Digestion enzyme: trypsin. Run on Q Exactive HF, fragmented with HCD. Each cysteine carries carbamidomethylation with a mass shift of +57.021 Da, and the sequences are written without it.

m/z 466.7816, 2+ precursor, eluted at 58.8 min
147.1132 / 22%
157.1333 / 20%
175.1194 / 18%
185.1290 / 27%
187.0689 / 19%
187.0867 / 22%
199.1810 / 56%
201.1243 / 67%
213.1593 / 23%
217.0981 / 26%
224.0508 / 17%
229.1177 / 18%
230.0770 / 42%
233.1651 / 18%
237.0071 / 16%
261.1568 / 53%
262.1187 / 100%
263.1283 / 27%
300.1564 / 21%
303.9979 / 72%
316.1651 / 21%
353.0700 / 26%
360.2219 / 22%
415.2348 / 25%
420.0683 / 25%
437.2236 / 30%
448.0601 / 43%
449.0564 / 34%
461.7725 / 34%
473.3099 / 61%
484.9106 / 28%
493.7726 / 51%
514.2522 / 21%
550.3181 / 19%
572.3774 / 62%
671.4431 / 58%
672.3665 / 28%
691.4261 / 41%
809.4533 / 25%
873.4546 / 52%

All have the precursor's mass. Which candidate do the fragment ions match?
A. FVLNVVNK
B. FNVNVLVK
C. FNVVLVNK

FNVVLVNK (C). Per candidate, the matched b and y ions number 3 for A, 4 for B and 7 for C.

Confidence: very high, 99%
Peak labels: 147.1132: y1, 261.1568: y2, 360.2219: y3, 473.3099: y4, 572.3774: y5, 671.4431: y6, 262.1187: b2